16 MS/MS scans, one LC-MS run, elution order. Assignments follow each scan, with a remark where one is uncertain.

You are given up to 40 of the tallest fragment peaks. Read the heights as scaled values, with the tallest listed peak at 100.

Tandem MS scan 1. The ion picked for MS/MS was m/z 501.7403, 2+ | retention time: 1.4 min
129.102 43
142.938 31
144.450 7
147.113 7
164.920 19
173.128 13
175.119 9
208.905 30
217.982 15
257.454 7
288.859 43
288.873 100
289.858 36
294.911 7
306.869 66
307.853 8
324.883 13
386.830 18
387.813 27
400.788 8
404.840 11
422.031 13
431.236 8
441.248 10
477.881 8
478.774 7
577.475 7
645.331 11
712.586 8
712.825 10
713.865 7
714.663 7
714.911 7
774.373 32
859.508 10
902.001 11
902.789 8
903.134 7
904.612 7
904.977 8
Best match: not identified
Measured neutral mass: 1001.466 Da

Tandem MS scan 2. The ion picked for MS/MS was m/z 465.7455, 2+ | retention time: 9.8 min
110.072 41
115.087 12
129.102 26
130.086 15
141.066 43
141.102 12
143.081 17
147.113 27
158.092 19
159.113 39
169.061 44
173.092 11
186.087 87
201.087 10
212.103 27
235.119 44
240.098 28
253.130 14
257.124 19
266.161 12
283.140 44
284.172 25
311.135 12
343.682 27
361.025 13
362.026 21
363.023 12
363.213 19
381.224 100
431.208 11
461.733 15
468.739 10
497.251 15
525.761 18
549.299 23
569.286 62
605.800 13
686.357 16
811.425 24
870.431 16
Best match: IMHSSVTR (confidence 0.60) / something unlisted (confidence 0.40)
Measured neutral mass: 929.476 Da
Assignments: y(5) = 549.299, y(6) = 686.357, y(6)(2+) = 343.682, b(4)(2+) = 235.119, y(1)-NH3 = 158.092, Imm-H = 110.072

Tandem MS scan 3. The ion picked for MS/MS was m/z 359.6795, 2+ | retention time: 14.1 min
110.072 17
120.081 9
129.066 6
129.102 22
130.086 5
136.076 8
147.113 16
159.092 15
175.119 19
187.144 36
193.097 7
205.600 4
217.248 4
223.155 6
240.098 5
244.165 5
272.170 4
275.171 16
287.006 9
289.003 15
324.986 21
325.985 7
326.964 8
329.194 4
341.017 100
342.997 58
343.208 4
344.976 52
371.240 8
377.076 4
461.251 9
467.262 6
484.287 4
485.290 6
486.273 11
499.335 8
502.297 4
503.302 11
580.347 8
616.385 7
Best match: no peptide assigned
Measured neutral mass: 717.344 Da

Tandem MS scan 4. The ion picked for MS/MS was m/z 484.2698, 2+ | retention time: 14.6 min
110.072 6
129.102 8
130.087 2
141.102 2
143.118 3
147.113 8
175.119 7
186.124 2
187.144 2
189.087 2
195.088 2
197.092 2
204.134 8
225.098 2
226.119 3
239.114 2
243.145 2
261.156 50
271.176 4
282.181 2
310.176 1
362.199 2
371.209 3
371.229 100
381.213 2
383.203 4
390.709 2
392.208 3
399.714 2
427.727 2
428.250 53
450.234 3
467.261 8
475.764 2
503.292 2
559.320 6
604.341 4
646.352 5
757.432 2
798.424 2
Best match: IAHSPISSR (confidence 0.90)
Molecular formula: C41H70N14O13 | Calculated mass: 966.5247 Da | Explained intensity: 10% | Measured neutral mass: 966.525 Da
Assignments: y(1) = 175.119, y(5) = 559.320, y(6) = 646.352, y(7)(2+) = 392.208, y(8)(2+) = 427.727, y(7)-H2O(2+) = 383.203, Imm-H = 110.072

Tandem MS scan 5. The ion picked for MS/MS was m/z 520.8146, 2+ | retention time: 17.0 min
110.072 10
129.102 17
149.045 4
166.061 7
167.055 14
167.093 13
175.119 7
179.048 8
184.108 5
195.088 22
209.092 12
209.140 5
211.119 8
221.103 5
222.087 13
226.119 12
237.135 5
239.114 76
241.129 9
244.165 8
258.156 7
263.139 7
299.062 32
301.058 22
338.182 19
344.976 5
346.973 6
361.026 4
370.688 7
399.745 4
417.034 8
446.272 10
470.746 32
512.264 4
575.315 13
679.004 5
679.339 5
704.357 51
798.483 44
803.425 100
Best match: NKPAVVSVAR (confidence 0.55) / something unlisted (confidence 0.45)
Measured neutral mass: 1039.615 Da
Assignments: y(1) = 175.119, y(8) = 798.483, y(8)(2+) = 399.745, b(2)-NH3 = 226.119
Another precursor seems to contribute: THVEELASR/2 at m/z 521.27, with b(2) = 239.114, b(3) = 338.182, y(4) = 446.272, y(5) = 575.315, y(6) = 704.357, y(7) = 803.425

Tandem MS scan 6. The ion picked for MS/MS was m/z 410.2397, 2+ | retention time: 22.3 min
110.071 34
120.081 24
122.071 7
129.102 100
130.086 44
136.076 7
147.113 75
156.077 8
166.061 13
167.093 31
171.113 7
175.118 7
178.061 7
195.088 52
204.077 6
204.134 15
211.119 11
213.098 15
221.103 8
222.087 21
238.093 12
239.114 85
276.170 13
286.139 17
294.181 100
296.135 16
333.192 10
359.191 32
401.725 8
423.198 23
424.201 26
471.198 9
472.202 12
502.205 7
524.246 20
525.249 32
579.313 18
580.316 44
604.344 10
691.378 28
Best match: KSLTGWK (confidence 0.70) / KSGLTWK (confidence 0.05) / something unlisted (confidence 0.25)
More than one peptide fits the precursor and some of the fragments.
Measured neutral mass: 818.465 Da
Assignments (first sequence): y(1) = 147.113, y(2) = 333.192, y(5) = 604.344, y(6) = 691.378, y(1)-H2O = 129.102, y(1)-NH3 = 130.086, prec-NH3(2+) = 401.725

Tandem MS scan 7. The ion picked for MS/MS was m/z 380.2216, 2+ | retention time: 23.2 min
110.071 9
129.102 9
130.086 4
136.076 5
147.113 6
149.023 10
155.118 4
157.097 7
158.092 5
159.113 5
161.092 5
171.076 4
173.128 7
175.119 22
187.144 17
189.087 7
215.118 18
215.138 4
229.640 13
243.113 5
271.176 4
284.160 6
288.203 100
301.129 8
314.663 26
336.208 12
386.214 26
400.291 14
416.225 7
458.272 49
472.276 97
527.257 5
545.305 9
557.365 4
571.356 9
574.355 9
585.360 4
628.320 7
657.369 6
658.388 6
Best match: TSLPVSR (confidence 0.75) / something unlisted (confidence 0.25)
Measured neutral mass: 758.429 Da
Assignments: y(1) = 175.119, y(4) = 458.272, y(4)(2+) = 229.640, y(5) = 571.356, y(6) = 658.388, b(2) = 189.087, y(1)-NH3 = 158.092, b(2)-H2O = 171.076, b(3)-H2O = 284.160, a(2) = 161.092

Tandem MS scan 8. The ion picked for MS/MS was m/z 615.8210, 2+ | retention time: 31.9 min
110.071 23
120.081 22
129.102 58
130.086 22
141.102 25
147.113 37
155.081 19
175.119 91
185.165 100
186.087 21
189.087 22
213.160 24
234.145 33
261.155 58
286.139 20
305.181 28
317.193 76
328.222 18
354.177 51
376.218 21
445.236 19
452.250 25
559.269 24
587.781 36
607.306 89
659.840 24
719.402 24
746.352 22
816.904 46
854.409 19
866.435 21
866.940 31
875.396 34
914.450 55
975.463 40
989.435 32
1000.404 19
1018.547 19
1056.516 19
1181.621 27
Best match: RVPNFANDAAR (confidence 0.50) / something unlisted (confidence 0.50)
Measured neutral mass: 1229.627 Da
Assignments: y(1) = 175.119, y(3) = 317.193, y(9) = 975.463, b(8) = 914.450, b(10) = 1056.516, y(7)-H2O = 746.352, prec-NH3(2+) = 607.306, Imm-F = 120.081

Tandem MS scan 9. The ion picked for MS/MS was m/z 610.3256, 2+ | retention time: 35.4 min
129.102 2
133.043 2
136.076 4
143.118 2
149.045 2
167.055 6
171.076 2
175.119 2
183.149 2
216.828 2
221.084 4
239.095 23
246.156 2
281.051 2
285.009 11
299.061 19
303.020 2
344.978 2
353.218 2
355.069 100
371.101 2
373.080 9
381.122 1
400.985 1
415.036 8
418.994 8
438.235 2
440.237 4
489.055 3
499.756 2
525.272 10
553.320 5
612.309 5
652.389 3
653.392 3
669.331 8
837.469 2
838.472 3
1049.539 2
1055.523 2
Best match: unknown
Measured neutral mass: 1218.637 Da

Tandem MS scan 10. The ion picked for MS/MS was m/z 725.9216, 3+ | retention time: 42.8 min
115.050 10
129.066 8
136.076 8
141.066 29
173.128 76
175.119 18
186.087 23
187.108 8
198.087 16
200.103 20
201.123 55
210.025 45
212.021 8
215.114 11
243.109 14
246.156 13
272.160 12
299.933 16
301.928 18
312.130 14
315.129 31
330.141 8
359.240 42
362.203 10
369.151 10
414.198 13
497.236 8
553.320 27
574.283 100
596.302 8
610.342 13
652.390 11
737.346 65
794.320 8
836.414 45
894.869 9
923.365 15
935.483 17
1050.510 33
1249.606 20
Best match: no reliable match
Measured neutral mass: 2174.743 Da
Seems to contain ions of: TVAQDVVYPDQSK/2 at m/z 725.37, with b(2) = 201.123, b(3) = 272.160, y(3) = 362.203, y(5) = 574.283, y(6) = 737.346, y(7) = 836.414, y(8) = 935.483, y(9) = 1050.510, y(11) = 1249.606

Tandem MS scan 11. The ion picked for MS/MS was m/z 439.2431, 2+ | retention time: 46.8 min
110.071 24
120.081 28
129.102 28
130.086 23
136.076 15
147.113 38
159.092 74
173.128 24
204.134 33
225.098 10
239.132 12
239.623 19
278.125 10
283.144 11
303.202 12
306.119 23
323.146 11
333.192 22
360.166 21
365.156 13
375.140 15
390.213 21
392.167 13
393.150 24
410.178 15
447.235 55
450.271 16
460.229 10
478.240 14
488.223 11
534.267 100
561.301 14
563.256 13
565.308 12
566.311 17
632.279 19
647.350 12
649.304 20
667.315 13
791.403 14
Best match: EGLQFVGK (confidence 0.85) / something unlisted (confidence 0.15)
Molecular formula: C40H64N10O12 | Calculated mass: 876.4705 Da | Explained intensity: 22% | Measured neutral mass: 876.472 Da
Assignments: y(1) = 147.113, y(2) = 204.134, y(3) = 303.202, y(4) = 450.271, y(1)-H2O = 129.102, y(1)-NH3 = 130.086, y(5)-NH3 = 561.301, Imm-F = 120.081
Another precursor seems to contribute: QGHSIGSLSGGWK/3 at m/z 438.56, with b(3) = 323.146, y(2) = 333.192, y(3) = 390.213, b(4) = 410.178, y(4) = 447.235, y(5) = 534.267, y(6) = 647.350, b(7) = 667.315, y(8) = 791.403

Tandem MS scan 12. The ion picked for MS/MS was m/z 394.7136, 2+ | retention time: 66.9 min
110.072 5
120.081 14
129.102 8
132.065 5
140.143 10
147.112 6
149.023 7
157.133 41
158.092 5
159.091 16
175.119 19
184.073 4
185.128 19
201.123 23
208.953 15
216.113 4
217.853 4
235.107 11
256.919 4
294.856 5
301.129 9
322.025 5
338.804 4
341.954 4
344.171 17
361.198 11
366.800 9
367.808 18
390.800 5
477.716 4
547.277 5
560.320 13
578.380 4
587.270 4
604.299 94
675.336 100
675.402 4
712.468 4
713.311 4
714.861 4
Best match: no confident match
Measured neutral mass: 787.413 Da

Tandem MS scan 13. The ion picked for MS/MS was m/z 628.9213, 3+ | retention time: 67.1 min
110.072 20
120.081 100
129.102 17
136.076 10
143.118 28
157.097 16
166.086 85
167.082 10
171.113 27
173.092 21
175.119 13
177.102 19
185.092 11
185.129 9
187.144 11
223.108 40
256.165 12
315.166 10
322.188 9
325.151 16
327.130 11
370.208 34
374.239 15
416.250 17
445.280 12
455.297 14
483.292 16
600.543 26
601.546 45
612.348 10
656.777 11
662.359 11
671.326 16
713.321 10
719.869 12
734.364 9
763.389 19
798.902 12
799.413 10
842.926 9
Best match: unassigned
Measured neutral mass: 1883.742 Da

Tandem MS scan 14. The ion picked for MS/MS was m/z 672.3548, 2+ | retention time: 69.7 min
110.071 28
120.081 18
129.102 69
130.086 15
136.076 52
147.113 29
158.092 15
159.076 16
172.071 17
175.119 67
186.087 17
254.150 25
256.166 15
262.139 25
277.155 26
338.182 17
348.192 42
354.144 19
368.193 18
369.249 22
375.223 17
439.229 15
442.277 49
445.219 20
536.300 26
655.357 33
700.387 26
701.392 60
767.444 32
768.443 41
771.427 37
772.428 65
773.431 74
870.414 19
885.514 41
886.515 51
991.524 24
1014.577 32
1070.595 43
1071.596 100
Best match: no peptide assigned
Measured neutral mass: 1342.695 Da

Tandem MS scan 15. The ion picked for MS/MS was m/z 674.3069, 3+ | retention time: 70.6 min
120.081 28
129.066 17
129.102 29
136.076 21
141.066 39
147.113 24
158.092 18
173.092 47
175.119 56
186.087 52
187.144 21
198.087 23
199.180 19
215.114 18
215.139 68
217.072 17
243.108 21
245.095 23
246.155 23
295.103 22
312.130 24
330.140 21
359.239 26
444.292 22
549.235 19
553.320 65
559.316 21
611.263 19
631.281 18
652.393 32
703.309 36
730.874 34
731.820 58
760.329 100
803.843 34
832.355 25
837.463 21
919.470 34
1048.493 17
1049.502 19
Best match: unidentified
Measured neutral mass: 2019.899 Da

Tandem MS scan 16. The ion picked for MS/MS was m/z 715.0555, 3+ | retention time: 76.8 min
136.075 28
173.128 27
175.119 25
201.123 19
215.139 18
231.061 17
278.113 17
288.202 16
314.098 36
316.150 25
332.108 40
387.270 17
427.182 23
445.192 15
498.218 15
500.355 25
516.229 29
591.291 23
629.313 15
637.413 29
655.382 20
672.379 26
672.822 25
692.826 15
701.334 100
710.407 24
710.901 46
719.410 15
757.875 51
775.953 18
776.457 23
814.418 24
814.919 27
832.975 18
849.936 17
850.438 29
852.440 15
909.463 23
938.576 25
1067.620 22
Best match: none found
Measured neutral mass: 2142.145 Da
Seems to contain ions of: DDTLALIGYGSQGHGQGLNAR/3 at m/z 715.02, with y(1) = 175.119, b(2) = 231.061, b(3) = 332.108, b(4) = 445.192, b(5) = 516.229, b(6) = 629.313, y(8) = 852.440, y(9) = 909.463

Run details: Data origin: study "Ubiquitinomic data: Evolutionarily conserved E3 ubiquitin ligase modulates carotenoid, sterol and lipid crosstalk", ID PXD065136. Sample from Phaffia rhodozyma. Experimental condition: strain: CBS 6938; material: cells; time: 12 h culture; extract: K-ε-GG ubiquitin remnant peptide enrichment. Digestion: trypsin. Tandem mass spectra were obtained on Q Exactive HF-X by means of HCD fragmentation.